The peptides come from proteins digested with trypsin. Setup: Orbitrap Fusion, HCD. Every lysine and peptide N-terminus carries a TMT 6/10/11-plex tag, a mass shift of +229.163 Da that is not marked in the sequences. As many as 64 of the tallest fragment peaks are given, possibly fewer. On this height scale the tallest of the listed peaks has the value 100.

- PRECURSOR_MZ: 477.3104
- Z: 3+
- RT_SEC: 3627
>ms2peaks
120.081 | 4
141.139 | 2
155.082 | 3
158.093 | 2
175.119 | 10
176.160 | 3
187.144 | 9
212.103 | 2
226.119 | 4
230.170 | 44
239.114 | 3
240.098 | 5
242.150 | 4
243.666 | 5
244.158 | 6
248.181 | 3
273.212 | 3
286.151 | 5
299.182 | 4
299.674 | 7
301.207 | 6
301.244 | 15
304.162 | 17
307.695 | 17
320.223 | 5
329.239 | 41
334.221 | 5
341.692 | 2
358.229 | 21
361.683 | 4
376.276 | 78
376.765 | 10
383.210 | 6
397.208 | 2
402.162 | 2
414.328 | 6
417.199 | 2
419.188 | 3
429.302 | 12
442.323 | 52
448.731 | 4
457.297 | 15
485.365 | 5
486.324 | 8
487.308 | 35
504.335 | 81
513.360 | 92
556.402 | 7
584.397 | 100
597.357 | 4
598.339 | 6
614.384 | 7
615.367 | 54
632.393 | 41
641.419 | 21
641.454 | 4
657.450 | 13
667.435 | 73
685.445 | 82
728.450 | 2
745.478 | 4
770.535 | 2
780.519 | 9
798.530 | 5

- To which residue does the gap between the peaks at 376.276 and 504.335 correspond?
  The gap is 128.059, which matches glutamine (Q), residue mass 128.059.

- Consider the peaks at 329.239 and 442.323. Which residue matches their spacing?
  They sit 113.084 apart, and that matches leucine or isoleucine (L/I) (residue mass 113.084).

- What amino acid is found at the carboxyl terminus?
  K (lysine).

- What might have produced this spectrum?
  VIAATLQQK - 99%

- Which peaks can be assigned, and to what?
  cleaved tag 230.170, int LQ 242.150, y2-NH3++ 244.158, a1 301.244, b1 329.239, y1 376.276, a2 414.328, b2 442.323, a3 485.365, y2-H2O 486.324, y2-NH3 487.308, y2 504.335, b3 513.360, a4 556.402, b4 584.397, y3-H2O 614.384, y3-NH3 615.367, y3 632.393, a5 657.450, b5-H2O 667.435, b5 685.445, y4-NH3 728.450, y4 745.478, a6 770.535, b6-H2O 780.519, b6 798.530